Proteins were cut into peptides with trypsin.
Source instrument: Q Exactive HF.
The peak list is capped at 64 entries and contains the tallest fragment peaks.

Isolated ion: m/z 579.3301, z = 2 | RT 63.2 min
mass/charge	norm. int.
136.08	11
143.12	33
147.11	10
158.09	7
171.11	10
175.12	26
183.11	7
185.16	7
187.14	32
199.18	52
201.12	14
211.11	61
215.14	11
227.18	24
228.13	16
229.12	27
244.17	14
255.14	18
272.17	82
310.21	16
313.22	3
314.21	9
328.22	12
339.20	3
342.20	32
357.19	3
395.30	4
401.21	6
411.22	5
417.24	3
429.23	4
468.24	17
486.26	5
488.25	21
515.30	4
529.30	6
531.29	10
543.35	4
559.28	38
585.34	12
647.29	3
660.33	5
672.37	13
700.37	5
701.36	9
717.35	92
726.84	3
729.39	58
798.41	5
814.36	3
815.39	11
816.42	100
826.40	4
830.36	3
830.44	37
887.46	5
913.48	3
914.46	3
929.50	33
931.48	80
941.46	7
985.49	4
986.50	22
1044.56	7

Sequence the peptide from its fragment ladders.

Precursor m/z 579.3301 at 2+ works out to 1156.646 Da neutral mass.

Start at 19.018 (water plus a proton) and follow the y series from the C-terminus:
y1 175.12: +156.10 = R
y3 417.24: +242.12 = tentatively E + L/I, or K + N, or N + Q, order unknown
y4 531.29: +114.05 = N
y5 660.33: +129.04 = E
y6 717.35: +57.02 = G
y7 830.44: +113.09 = L/I
y8 931.48: +101.04 = T
y9 1044.56: +113.08 = L/I
Step from the final y ion to the whole peptide (MH+): 113.09 = L/I

Stepping through the b ions from the N-terminus, beginning from a proton (1.007):
b2 227.18: +226.17 = perhaps L/I + L/I
b3 328.22: +101.04 = T

Together the steps give LLTLGEN<242.12>R, with each open stretch written as its mass. Any L could be I.

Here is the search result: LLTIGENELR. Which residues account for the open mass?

242.12: EL, 242.127 by calculation
Peptide mass: 1156.645 Da (calculated).

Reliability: 0.99
Peak annotations:
158.09,y1-17
175.12,y1
199.18,a2
227.18,b2
310.21,b3-18
328.22,b3
417.24,y3
531.29,y4
660.33,y5
717.35,y6
830.44,y7
913.48,y8-18
914.46,y8-17
931.48,y8
1044.56,y9